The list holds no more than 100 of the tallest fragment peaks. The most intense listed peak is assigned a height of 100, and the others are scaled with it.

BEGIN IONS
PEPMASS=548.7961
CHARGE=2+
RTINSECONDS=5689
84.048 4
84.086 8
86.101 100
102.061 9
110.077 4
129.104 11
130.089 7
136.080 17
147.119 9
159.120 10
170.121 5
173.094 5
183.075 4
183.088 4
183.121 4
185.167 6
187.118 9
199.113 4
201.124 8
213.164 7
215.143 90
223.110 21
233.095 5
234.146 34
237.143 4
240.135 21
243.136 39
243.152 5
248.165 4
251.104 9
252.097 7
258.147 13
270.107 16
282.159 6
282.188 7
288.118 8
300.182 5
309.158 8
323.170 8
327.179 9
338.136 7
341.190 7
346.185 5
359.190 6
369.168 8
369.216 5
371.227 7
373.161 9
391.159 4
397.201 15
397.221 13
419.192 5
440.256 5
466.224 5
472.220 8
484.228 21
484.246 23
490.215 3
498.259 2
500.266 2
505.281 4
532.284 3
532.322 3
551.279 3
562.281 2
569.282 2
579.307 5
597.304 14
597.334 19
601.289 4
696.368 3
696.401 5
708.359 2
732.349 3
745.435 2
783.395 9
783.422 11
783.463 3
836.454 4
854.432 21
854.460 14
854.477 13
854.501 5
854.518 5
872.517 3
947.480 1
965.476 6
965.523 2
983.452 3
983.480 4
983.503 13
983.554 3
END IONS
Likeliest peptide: LEKELKEHA
Reliability: 95%
Chemical formula: C48H81N13O16
Calculated mass: 1095.5924 Da
Error: -13.5 ppm
Matched intensity: 24%
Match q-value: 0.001
Source protein: Phosphoenolpyruvate synthase (BIZ48_00010, A0A1Q9JAZ1)
Residues: 800-808
Organism: Helicobacter pylori
Neutral mass: 1095.578 Da
Residues the ladder does not order: K6-A9
Ion assignments: 215.143 (a2), 243.136 (b2), 371.227 (b3), 484.246 (y4), 500.266 (b4), 597.334 (y5), 708.359 (y6-H2O), 836.454 (y7-H2O), 854.477 (y7), 965.523 (y8-H2O), 983.503 (y8)

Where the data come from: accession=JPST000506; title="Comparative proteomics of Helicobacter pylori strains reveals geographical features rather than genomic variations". Sample conditions: organism: Helicobacter pylori. Enzyme: trypsin.